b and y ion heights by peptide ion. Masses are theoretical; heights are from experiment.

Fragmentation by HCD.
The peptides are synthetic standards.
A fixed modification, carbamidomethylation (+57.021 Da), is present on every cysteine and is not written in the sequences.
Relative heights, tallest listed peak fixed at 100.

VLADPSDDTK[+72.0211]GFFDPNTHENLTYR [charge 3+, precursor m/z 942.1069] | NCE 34
m/z 175.119: 51 y1
m/z 213.160: 52 b2
m/z 284.197: 8 b3
m/z 338.182: 10 y2
m/z 399.224: 15 b4
m/z 622.805: 45 y10^2
m/z 666.357: 14 y5
m/z 795.400: 19 y6
m/z 855.897: 19 y14^2
m/z 932.458: 15 y7
m/z 955.955: 14 y15^2
m/z 1006.479: 12 y16^2
m/z 1033.506: 13 y8
m/z 1165.022: 11 y19^2
m/z 1244.602: 100 y10
m/z 1359.629: 18 y11
m/z 1506.697: 19 y12

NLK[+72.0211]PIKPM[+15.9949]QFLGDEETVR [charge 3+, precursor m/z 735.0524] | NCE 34
m/z 175.119: 36 y1
m/z 228.134: 24 b2
m/z 274.187: 6 y2
m/z 375.235: 14 y3
m/z 428.250: 97 b3
m/z 504.278: 13 y4
m/z 633.320: 51 y5
m/z 719.338: 34 y12^2
m/z 748.347: 12 y6
m/z 783.385: 40 y13^2
m/z 805.369: 100 y7
m/z 839.927: 5 y14^2
m/z 888.453: 59 y15^2
m/z 918.453: 54 y8
m/z 988.512: 17 y16^2
m/z 1065.521: 37 y9
m/z 1193.580: 22 y10
m/z 1340.615: 14 y11
m/z 1437.668: 82 y12
m/z 1565.763: 3 y13

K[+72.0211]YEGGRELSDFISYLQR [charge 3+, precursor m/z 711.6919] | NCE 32
m/z 175.119: 56 y1
m/z 303.178: 15 y2
m/z 364.187: 21 b2
m/z 416.262: 48 y3
m/z 493.229: 7 b3
m/z 579.325: 23 y4
m/z 604.283: 27 b10^2
m/z 666.357: 92 y5
m/z 677.817: 7 b11^2
m/z 685.851: 6 y11^2
m/z 763.902: 8 y12^2
m/z 779.441: 43 y6
m/z 792.412: 9 y13^2
m/z 820.923: 100 y14^2
m/z 885.444: 100 y15^2
m/z 892.416: 5 b7
m/z 926.509: 18 y7
m/z 966.976: 29 y16^2
m/z 1005.500: 6 b8
m/z 1207.559: 20 b10
m/z 1241.652: 4 y10
m/z 1354.627: 9 b11

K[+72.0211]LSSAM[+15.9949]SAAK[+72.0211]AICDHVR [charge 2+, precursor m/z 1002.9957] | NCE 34
m/z 175.119: 73 y1
m/z 314.207: 68 b2
m/z 401.239: 65 b3
m/z 411.246: 100 y3
m/z 526.273: 22 y4

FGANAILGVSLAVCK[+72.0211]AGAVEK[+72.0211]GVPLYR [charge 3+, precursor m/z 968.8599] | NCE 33
m/z 175.119: 24 y1
m/z 338.182: 9 y2
m/z 461.214: 6 b5
m/z 548.319: 100 y4
m/z 574.298: 7 b6
m/z 647.388: 8 y5
m/z 704.409: 37 y6
m/z 843.472: 10 b9
m/z 904.525: 22 y7
m/z 1033.568: 44 y8
m/z 1114.625: 10 b12
m/z 1132.636: 23 y9
m/z 1203.673: 8 y10
m/z 1260.695: 40 y11
m/z 1331.732: 22 y12

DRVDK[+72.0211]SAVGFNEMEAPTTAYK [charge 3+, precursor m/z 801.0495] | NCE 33
m/z 147.113: 44 y1
m/z 310.176: 25 y2
m/z 381.213: 20 y3
m/z 387.193: 8 b6^2
m/z 472.246: 8 b8^2
m/z 482.261: 27 y4
m/z 486.231: 30 b4
m/z 583.309: 9 y5
m/z 680.361: 100 y6
m/z 686.347: 25 b5
m/z 695.833: 20 b12^2
m/z 751.398: 67 y7
m/z 773.379: 20 b6
m/z 844.416: 86 b7
m/z 880.441: 64 y8
m/z 943.484: 86 b8
m/z 1000.506: 69 b9
m/z 1011.482: 40 y9
m/z 1140.524: 9 y10
m/z 1147.574: 23 b10
m/z 1261.617: 16 b11
m/z 1390.660: 17 b12

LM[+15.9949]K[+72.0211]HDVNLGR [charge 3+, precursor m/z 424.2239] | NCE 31
m/z 175.119: 43 y1
m/z 232.140: 21 y2
m/z 261.127: 6 b2
m/z 279.672: 1 y5^2
m/z 299.655: 7 b4^2
m/z 345.224: 20 y3
m/z 357.168: 56 b5^2
m/z 405.714: 100 y7^2
m/z 459.267: 42 y4
m/z 461.243: 1 b3
m/z 463.724: 2 b7^2
m/z 505.773: 27 y8^2
m/z 558.336: 16 y5
m/z 579.290: 26 y9^2
m/z 598.302: 2 b4
m/z 673.363: 17 y6
m/z 713.329: 6 b5
m/z 810.422: 13 y7
m/z 926.440: 1 b7
m/z 1010.538: 1 y8